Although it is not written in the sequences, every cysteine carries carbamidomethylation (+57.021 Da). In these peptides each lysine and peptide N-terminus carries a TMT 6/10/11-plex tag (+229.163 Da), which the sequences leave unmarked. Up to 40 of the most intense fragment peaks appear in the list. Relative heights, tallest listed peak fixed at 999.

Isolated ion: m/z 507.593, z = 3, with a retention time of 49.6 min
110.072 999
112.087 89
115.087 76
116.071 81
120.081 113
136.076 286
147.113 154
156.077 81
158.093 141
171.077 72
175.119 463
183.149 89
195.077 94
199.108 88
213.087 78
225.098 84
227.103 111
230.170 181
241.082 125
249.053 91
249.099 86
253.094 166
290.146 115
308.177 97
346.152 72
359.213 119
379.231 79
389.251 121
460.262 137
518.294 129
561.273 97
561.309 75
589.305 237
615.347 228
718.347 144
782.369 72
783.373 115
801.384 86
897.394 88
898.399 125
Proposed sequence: ETEETSPETLR
Match confidence: 0.99
Elemental formula: C60[13C]4H106N15[15N]O26; Matched intensity: 38%; Cleavages seen: 8 of 10; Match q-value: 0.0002; Neutral mass: 1519.757 Da; Order not fixed by the main ion series: T5-S6, T9-L10
Ions assigned:
* 175.119 = y1
* 389.251 = y3
* 518.294 = y4
* 615.347 = y5
* 308.177 = y5++
* 359.213 = b1
* 460.262 = b2
* 589.305 = b3
* 718.347 = b4
* 158.093 = y1-NH3
* 801.384 = b5-H2O
* 561.309 = a3
* 112.087 = R-NH3 immonium
* 230.170 = cleaved tag

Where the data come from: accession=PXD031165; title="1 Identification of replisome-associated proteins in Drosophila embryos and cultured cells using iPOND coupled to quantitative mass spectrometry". Taxon: Drosophila melanogaster. Conditions of this sample: extract: iPOND streptavidin pull-down of EdU-labelled nascent chromatin; multiplexed conditions: EdU pulse and thymidine chase replicates. The digest was prepared with trypsin. Dissociation method: HCD.